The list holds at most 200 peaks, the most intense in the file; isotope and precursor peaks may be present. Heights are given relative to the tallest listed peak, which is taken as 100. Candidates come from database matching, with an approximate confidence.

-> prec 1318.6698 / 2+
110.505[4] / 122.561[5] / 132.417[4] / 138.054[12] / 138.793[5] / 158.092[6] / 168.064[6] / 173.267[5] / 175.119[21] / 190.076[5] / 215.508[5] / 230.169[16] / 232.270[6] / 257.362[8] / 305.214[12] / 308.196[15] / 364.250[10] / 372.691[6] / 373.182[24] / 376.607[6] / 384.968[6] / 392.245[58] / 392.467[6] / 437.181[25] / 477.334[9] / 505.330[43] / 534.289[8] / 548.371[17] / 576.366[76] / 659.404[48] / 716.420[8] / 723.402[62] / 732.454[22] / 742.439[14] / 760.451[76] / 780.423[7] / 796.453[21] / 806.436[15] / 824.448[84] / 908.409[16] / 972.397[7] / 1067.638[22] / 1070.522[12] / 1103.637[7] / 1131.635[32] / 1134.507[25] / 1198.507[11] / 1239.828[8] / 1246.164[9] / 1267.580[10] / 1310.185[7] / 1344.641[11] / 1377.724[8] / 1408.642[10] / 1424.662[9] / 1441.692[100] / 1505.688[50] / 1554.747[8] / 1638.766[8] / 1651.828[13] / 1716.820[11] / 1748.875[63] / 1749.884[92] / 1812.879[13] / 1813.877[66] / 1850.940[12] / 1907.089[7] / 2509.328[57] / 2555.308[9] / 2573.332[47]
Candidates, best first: {"(+304.21)-SLAM(+15.99)TPPLPPLPEASVYDM(+15.99)DR": "99%"}
PTMs: a TMTpro tag on the N-terminus, oxidation on M4 and oxidation on M19
Molecular formula: C110[13C]7H187N25[15N]2O37S2
Monoisotopic mass: 2635.3198 Da
Intensity explained: 71%
Bond coverage: 10 of 20
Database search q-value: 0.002
Observed mass: 2635.325 Da
Residues whose order the peaks leave open: P6-L8, P10-L11, P12-D18, M19-D20
Explained peaks: 175.119: y1 +R; 437.181: y3 +M(+15.99)D; 1198.507: y10; 1408.642: y12 +PL; 1505.688: y13 +P; 1812.879: y16 +PPL; 392.245: b1 +(+304.21)-S; 505.330: b2 +L; 576.366: b3 +A; 723.402: b4 +M(+15.99); 824.448: b5 +T; 1131.635: b8 +PPL; 158.092: y1-17; 373.182: y3-64; 908.409: y8-64; 1134.507: y10-64; 1344.641: y12-64; 1441.692: y13-64; 1651.828: y15-64; 1748.875: y16-64; 659.404: b4-64; 760.451: b5-64; 806.436: b5-18; 1067.638: b8-64; 364.250: a1; 477.334: a2; 548.371: a3; 796.453: a5; 1103.637: a8; 308.196: int. PPL; 534.289: int. PPLPE; 305.214: intact tag; 1749.884: y16-64+i

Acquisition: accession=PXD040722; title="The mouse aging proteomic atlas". The sample comes from Mus musculus. The protease used was trypsin. MS/MS acquired on Orbitrap Fusion Lumos.